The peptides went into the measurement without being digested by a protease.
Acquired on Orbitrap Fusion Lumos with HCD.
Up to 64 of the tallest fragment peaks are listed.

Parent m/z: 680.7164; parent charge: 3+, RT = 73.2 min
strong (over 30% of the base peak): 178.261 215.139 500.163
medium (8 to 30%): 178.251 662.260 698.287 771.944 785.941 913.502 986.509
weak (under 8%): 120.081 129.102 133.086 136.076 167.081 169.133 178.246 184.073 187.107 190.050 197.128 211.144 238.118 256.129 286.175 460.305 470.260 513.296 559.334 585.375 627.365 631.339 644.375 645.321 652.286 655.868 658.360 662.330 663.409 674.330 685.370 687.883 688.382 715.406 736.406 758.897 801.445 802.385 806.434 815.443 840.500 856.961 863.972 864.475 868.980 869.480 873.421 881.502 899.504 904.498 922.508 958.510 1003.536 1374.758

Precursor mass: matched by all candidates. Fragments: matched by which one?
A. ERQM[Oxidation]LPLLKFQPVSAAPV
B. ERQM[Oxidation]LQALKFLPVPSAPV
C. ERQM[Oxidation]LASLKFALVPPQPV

B

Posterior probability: 99%
Peak identities: y_2 215.139 | y_3 286.175 | y_5 470.260 | b_5 674.330 | b_6 802.385 | b_7 873.421 | b_8 986.509 | b_10(2+) 631.339 | b_11 1374.758 | b_11(2+) 687.883 | b_12(2+) 736.406 | b_13(2+) 785.941 | b_16(2+) 913.502 | y_2-18 197.128 | b_8-64 922.508 | b_15-18(2+) 868.980 | b_16-18(2+) 904.498 | a_8 958.510 | internal-PSA-18 238.118 | internal-PSA 256.129 | immonium F 120.081 | b_11(2+)+i 688.382 | b_15-18(2+)+i 869.480